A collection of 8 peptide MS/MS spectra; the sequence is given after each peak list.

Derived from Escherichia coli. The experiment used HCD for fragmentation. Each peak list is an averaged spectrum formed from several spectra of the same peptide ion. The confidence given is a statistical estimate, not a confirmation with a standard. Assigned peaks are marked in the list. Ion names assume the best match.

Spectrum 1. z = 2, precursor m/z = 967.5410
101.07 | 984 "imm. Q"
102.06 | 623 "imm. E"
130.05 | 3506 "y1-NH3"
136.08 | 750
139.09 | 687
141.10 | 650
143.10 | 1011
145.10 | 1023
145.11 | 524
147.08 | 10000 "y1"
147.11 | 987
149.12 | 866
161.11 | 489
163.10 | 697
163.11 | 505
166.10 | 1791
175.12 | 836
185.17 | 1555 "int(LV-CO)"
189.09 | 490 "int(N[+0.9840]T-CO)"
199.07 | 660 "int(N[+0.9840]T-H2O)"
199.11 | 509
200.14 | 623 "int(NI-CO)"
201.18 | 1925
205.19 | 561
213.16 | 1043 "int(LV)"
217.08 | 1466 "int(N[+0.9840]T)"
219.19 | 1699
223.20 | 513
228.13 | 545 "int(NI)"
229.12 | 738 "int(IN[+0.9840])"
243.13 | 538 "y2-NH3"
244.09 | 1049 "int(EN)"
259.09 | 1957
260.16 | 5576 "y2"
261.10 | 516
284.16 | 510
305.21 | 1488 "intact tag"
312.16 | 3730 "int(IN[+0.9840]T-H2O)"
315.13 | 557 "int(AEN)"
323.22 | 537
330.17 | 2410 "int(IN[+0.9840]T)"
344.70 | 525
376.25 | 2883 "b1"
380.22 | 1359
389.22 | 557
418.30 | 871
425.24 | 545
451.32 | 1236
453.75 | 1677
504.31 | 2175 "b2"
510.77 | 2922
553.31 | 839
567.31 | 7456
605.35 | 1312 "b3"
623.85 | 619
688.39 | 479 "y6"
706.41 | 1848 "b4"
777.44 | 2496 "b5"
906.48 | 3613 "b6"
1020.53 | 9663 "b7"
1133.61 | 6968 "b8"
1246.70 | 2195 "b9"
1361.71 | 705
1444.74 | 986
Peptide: [+304.2054]-AQTTAENIIN[+0.9840]TLVIQ
ID confidence: 0.99
Other contenders: none found
Elemental formula: C77[13C]7H144N21[15N]O29 | Explained intensity: 64% | From protein: Inner membrane lipoprotein DcrB (dcrB, P0AEE1) | Order not fixed by the main ion series: N10-V13

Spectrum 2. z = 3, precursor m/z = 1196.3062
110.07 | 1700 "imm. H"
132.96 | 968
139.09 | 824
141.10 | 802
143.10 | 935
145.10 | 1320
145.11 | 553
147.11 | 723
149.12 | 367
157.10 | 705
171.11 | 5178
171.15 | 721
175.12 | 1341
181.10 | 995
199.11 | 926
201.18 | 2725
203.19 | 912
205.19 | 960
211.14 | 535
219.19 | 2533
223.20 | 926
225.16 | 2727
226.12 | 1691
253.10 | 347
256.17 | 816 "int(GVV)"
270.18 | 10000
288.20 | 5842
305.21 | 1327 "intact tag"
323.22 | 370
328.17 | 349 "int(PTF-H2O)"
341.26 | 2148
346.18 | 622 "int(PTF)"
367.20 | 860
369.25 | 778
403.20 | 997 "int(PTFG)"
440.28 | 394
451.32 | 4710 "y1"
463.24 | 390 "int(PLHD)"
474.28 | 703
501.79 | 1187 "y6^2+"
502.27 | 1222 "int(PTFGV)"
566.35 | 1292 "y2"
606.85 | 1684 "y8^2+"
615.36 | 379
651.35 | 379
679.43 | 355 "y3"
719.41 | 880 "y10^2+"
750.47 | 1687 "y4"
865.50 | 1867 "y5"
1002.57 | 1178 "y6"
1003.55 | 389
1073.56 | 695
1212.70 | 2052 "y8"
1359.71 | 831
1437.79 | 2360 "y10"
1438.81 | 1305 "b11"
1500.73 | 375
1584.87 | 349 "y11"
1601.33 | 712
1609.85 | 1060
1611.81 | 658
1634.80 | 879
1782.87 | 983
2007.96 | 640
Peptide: [+304.2054]-IGVVPTFGVTYTGNYEFPQPLHDALDK[+304.2054]
ID confidence: 0.90
Other contenders: none found
Elemental formula: C153[13C]14H252N38[15N]2O47 | Explained intensity: 33% | Order not fixed by the main ion series: I1-Y11, T12-E16, P18-Q19, P20-L21

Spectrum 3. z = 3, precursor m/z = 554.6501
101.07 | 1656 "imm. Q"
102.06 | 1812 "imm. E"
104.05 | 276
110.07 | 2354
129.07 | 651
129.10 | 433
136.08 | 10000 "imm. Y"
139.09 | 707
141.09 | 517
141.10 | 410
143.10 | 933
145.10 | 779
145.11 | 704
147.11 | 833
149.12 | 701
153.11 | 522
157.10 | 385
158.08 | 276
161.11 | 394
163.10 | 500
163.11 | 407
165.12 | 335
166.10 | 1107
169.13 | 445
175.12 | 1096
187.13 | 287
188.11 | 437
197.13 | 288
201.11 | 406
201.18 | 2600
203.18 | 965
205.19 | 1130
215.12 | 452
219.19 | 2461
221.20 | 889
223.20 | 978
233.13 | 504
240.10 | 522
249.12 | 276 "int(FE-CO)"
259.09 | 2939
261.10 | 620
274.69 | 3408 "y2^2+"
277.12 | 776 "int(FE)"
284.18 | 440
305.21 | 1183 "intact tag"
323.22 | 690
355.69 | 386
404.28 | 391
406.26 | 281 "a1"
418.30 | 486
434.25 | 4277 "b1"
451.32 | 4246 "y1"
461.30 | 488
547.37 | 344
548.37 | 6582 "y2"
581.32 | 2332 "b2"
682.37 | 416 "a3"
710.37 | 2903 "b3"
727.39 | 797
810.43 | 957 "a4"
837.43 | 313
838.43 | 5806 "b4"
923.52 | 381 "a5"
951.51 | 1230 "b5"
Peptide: [+304.2054]-EFEQIYPK[+304.2054]
ID confidence: 0.99
Other contenders: none found
Elemental formula: C64[13C]14H120N16[15N]2O21 | Explained intensity: 58% | From protein: Glycerol kinase (glpK, P0A6F3) | Order not fixed by the main ion series: none

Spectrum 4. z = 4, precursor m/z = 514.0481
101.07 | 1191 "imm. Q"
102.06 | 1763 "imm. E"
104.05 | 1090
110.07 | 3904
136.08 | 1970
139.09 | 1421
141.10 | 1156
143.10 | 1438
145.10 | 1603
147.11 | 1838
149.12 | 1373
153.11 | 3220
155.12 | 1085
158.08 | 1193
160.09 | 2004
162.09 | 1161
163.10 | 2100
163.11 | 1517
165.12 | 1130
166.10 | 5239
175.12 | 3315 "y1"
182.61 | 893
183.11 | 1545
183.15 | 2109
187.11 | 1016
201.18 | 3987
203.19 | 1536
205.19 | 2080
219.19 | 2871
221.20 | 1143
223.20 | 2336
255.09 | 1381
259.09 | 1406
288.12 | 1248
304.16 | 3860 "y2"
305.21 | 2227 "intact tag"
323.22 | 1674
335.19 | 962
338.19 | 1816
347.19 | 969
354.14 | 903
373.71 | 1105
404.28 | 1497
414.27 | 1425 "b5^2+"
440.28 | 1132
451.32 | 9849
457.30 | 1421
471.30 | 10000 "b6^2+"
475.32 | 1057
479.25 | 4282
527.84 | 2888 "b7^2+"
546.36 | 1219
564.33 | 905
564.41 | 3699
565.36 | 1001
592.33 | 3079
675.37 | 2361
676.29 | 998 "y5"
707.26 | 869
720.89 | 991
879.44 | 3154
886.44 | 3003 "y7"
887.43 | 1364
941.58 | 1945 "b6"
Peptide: [+304.2054]-GRPIVNLLPLEQDER
ID confidence: 0.99
Other contenders: none found
Elemental formula: C83[13C]7H153N26[15N]O27 | Explained intensity: 24% | From protein: DNA gyrase subunit A (gyrA, P0AES4) | Order not fixed by the main ion series: G1-V5, P9-L10, E11-D13

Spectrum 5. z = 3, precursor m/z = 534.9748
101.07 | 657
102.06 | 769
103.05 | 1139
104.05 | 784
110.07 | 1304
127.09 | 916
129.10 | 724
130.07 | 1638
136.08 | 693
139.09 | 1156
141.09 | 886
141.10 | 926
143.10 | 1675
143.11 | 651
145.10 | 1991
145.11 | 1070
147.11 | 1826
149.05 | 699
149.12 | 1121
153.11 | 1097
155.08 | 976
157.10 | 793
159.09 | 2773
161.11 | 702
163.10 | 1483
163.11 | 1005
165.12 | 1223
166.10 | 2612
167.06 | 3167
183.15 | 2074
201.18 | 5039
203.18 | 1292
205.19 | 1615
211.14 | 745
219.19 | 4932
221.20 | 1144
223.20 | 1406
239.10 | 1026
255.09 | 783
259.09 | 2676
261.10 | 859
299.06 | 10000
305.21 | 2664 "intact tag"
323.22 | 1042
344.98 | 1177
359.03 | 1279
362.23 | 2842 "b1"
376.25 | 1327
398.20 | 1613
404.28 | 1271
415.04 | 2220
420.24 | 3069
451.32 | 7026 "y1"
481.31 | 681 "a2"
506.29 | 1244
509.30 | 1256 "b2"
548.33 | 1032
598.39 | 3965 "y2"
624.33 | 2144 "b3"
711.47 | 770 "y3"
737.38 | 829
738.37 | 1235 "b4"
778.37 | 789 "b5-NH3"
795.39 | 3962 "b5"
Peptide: [+304.2054]-GFDNGPLFK[+304.2054]
ID confidence: 0.99
Other contenders: none found
Elemental formula: C61[13C]14H115N17[15N]2O19 | Explained intensity: 24% | From protein: Probable ATP-binding protein YbiT (ybiT, P0A9U3) | Order not fixed by the main ion series: none

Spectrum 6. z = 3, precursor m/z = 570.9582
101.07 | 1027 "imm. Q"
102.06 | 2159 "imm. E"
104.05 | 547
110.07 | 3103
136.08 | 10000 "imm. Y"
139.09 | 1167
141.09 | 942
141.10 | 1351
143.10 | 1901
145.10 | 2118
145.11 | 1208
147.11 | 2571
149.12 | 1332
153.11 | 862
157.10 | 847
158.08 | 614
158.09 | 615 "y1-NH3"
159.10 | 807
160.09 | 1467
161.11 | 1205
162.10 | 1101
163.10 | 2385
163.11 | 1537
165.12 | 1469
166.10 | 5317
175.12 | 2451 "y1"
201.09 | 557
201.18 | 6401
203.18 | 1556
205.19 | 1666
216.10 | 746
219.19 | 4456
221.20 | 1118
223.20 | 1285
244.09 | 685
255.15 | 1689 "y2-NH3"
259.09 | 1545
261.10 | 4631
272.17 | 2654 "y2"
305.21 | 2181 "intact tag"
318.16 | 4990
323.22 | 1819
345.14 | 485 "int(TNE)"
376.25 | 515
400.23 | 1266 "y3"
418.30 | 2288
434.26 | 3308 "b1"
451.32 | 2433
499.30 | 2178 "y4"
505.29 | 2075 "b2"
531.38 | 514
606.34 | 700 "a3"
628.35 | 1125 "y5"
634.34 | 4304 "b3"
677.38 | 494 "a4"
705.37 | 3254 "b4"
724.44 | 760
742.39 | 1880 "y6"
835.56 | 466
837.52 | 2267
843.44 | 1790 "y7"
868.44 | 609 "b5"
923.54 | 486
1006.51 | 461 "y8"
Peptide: [+304.2054]-EAEAYTNEVQPR
ID confidence: 0.99
Other contenders: none found
Elemental formula: C66[13C]7H115N20[15N]O26 | Explained intensity: 38% | From protein: Modulator of FtsH protease HflK (hflK, P0ABC7) | Order not fixed by the main ion series: none

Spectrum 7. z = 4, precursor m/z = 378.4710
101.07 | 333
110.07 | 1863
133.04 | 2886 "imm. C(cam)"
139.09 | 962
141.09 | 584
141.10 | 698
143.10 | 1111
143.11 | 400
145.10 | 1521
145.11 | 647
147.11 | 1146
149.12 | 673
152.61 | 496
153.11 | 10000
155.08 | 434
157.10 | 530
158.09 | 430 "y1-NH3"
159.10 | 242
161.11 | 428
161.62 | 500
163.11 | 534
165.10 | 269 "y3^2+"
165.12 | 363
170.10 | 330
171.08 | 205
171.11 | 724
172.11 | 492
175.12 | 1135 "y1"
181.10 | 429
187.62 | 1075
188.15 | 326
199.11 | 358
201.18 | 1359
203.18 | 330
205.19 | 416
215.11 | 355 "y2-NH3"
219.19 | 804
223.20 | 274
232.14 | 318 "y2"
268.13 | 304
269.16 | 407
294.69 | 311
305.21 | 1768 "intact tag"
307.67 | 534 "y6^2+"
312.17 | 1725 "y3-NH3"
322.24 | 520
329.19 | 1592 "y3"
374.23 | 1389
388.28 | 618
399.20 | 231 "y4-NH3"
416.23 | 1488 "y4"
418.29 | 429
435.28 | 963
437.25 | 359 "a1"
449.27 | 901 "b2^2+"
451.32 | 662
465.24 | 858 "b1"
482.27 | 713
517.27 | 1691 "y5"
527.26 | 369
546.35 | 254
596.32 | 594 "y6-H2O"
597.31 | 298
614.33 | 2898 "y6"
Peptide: [+304.2054]-C[+57.0215]K[+304.2054]PTSPGR
ID confidence: 0.99
Other contenders: none found
Elemental formula: C50[13C]14H111N19[15N]2O18S | Explained intensity: 35% | From protein: Large ribosomal subunit protein uL2 (rplB, P60422) | Order not fixed by the main ion series: none

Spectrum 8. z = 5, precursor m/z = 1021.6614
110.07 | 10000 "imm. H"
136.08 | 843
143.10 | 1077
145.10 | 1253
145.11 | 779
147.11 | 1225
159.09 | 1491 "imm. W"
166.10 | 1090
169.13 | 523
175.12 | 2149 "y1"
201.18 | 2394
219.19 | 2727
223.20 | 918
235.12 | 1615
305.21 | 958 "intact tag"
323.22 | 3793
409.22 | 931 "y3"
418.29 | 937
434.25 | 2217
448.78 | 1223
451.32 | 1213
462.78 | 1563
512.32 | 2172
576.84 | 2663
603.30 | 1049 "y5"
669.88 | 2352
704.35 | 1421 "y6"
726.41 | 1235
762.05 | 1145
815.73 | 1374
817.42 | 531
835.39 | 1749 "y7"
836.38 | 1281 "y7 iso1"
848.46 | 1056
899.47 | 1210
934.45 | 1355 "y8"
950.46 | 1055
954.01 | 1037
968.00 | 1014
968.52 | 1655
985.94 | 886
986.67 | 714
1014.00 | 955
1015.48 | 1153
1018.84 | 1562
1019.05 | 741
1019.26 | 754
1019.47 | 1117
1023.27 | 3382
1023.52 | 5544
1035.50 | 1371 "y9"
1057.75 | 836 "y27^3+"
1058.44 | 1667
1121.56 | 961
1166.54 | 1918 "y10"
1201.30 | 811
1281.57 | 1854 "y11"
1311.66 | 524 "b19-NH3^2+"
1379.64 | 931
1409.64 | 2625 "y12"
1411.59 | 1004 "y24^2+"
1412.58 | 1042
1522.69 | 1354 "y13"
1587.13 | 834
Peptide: [+304.2054]-FRESVVEWLMTNHPHDC[+57.0215]PVC[+57.0215]EEGGNC[+57.0215]HLQDMTVMTGHSFR
ID confidence: 0.90
Other contenders: none found
Elemental formula: C209[13C]7H327N64[15N]O67S6 | Explained intensity: 34% | From protein: NADH-quinone oxidoreductase subunit G (nuoG, P33602) | Order not fixed by the main ion series: F1-H13, P14-D16, C17-H27, G36-H37, S38-F39